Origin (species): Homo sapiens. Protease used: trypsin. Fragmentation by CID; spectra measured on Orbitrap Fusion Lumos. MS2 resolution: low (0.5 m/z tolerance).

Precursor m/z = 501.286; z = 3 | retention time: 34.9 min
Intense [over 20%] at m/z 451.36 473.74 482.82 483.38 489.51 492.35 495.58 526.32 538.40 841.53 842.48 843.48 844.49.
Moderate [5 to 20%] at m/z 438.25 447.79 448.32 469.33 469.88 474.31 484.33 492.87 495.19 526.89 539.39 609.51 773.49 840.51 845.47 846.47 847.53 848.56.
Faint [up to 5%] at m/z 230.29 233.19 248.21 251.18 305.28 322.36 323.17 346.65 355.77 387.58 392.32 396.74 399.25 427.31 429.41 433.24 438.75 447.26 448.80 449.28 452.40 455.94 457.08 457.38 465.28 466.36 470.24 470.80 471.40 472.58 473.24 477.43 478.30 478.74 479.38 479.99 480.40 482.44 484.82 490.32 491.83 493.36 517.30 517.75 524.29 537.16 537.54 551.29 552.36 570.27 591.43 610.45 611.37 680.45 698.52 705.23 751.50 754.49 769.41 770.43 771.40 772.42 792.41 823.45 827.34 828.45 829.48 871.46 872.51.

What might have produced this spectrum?
(+304.21)-QSGGASTASK(+304.21) (confidence 0.98)

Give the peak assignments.
451.36 [y_1 +K(+304.21)], 538.40 [y_2 +S], 609.51 [y_3 +A], 792.41 [b_6], 482.82 [b_8(2+) +TA], 438.25 [b_7-H2O(2+)], 473.74 [b_8-H2O(2+)], 526.32 [b_9(2+) or y_9-H2O(2+)], 495.58 [precursor-H2O(3+)], 452.40 [y_1 iso1], 539.39 [y_2 iso1]